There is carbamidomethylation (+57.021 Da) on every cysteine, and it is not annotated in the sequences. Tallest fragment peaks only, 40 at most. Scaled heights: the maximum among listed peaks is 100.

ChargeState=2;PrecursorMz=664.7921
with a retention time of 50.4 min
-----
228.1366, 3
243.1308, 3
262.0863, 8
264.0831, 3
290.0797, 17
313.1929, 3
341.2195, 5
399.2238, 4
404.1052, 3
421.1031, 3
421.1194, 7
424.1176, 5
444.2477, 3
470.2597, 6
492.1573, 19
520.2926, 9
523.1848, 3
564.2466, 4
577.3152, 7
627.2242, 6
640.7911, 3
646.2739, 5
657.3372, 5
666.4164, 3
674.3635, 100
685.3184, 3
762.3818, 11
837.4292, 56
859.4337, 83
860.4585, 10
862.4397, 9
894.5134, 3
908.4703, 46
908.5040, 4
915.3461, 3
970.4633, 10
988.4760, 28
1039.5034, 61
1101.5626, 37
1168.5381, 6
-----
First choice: CEMAYPGMLTR, probability 99%
Formula: C55H89N15O17S3; Calculated monoisotopic mass: 1327.5723 Da; Explained intensity: 56%; Cleavages seen: 7 of 10; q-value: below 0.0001
Peak identities:
* 674.3635 = y6
* 1039.5034 = y9
* 837.4292 = y7
* 908.4703 = y8
* 492.1573 = b4
* 290.0797 = b2
* 520.2926 = y4
* 262.0863 = a2
* 577.3152 = y5
* 421.1194 = b3
* 1168.5381 = y10
* 657.3372 = y6-17

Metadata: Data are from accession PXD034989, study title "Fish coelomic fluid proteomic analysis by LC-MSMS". Proteins were subjected to digestion with trypsin. Acquired on timsTOF Pro.